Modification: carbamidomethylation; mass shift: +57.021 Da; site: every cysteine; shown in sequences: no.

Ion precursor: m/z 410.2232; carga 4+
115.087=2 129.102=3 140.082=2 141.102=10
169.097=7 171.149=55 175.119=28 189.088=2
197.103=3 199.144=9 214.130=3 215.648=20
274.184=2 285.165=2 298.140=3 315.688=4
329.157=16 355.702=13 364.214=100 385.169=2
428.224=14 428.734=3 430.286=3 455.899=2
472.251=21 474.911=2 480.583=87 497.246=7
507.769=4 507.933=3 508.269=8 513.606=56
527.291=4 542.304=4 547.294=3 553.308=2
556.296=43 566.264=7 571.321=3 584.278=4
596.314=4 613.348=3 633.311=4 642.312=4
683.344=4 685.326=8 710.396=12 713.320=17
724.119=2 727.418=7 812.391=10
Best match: VVGRDPASEPAEVRR, probability 0.99
Elemental formula: C68H116N24O23; Monoisotopic mass: 1636.8645 Da; Intensity explained: 84%; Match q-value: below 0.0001; Order taken from the database: G3-D5, A11-E12, V13-R14
Annotated peaks: [(141.10, "int. PA-28"), (169.10, "int. PA"), (171.15, "a2"), (175.12, "y1"), (199.14, "b2"), (214.13, "int. GR"), (215.65, "y3^2+"), (298.14, "int. EPA"), (315.69, "y5^2+"), (329.16, "int. GRD"), (355.70, "y6-17^2+"), (364.21, "y6^2+"), (385.17, "int. PASE"), (428.22, "int. VGRD"), (428.73, "y7^2+"), (430.29, "y3"), (472.25, "y8^2+"), (480.58, "y13^3+"), (507.77, "y9^2+"), (513.61, "y14^3+"), (527.29, "b5"), (542.30, "y4-17"), (547.29, "y10-18^2+"), (553.31, "int. PAEVR"), (556.30, "y10^2+"), (683.34, "y12-17^2+"), (710.40, "y6-17"), (727.42, "y6")]

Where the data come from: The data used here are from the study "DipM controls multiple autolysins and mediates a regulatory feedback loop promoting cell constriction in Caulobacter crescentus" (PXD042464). Origin (species): Caulobacter vibrioides. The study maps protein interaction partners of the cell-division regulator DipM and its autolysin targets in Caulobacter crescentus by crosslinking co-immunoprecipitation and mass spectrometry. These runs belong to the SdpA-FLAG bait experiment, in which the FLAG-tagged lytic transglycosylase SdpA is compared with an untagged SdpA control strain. Recorded for this sample: strain: NA1000 derivative; material: cells; extract: anti-FLAG co-immunoprecipitation after formaldehyde crosslinking. The peptides come from proteins digested with trypsin. Instrument and fragmentation method: Q Exactive Plus, HCD.